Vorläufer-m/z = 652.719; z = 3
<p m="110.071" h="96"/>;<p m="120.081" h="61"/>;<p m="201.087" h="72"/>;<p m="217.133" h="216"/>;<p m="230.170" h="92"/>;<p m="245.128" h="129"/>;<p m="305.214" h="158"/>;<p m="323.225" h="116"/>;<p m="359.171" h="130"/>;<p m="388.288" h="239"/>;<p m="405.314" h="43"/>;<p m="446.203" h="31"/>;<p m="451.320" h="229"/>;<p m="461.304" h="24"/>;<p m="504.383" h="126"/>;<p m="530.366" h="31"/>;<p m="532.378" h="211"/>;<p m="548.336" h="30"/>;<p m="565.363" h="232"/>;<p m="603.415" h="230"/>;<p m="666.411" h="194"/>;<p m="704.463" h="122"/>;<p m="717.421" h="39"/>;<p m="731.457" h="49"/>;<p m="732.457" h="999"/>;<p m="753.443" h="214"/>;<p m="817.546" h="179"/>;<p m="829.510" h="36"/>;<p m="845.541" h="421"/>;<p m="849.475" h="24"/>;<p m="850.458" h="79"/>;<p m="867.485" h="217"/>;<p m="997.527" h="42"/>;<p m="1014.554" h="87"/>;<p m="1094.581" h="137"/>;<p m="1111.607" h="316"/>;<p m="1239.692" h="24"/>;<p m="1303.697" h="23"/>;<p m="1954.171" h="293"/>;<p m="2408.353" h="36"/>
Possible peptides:
* K(+304.21)VAEIPFNSTNK(+304.21)	more likely than not, 70%
* (+304.21)-KVAEIPFNSTNK(+304.21)	less likely, 25%
Precursor neutral mass: 1955.135 Da
Fragment ions (first sequence):
120.081: immonium F
201.087: int(AE)
217.133: int(PF-28)
245.128: int(PF)
305.214: intact tag
359.171: int(PFN)
405.314: a1
446.203: int(PFNS)
451.320: y1
504.383: a2
532.378: b2
548.336: y2-17
565.363: y2
603.415: b3
666.411: y3
704.463: a4
732.457: b4
753.443: y4
817.546: a5
845.541: b5
849.475: y5-18
850.458: y5-17
867.485: y5
997.527: y6-17
1014.554: y6
1094.581: y7-17
1111.607: y7

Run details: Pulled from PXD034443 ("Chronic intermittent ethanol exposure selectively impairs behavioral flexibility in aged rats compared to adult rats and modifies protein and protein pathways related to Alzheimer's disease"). Sample organism: Rattus norvegicus. The sample: material: hippocampus; time: young adult (8 weeks old at start); tmt mix: ethanol gavage and water gavage rats; fraction: 7. The digestion used trypsin. Instrument: Q Exactive HF.